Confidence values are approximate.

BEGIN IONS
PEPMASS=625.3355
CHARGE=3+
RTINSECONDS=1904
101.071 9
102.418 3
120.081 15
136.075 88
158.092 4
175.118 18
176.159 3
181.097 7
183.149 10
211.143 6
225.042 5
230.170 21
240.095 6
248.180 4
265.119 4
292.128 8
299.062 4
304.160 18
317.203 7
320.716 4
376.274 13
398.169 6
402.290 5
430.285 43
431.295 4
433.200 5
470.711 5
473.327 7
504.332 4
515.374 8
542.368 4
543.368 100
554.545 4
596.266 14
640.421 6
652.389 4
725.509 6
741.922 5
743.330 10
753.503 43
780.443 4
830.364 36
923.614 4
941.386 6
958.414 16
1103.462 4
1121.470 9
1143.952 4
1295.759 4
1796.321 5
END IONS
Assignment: [TMT6plex]-SLIPLYQSFYEER
Assignment confidence: almost certain
Alternative assignments: none close
Formula: C85[13C]4H133N18[15N]O25; Calculated monoisotopic mass: 1872.9825 Da; Intensity explained: 80%; Protein: Ral GTPase activating protein catalytic subunit alpha 2 (RALGAPA2, A0A8V0YYS5); Residues: 1872-1884; Taxon: Gallus gallus; Measured neutral mass: 1872.985 Da; Stretches of unproven order: none
Labelled peaks: y1 175.118 | y2 304.160 | y3 433.200 | y4 596.266 | y5 743.330 | y6 830.364 | y7 958.414 | b1 317.203 | b2 430.285 | b3 543.368 | b4 640.421 | b5 753.503 | y1-17 158.092 | y7-18(2+) 470.711 | a2 402.290 | a3 515.374 | a5 725.509 | internal IP-28 183.149 | internal IP 211.143 | internal YQ 292.128 | internal SFY 398.169 | Q immonium 101.071 | F immonium 120.081 | Y immonium 136.075 | tag ion 230.170

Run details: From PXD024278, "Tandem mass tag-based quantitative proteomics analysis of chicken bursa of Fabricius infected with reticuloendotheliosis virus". The sample was taken from Gallus gallus. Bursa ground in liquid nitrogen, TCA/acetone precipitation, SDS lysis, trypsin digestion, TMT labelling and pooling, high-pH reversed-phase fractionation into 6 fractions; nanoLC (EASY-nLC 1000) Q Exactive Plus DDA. Sample details: strain: specific-pathogen-free chicken; material: bursa of Fabricius; fraction: 8. The peptides come from proteins digested with trypsin. The instrument in this experiment was Q Exactive Plus; ions were fragmented by HCD.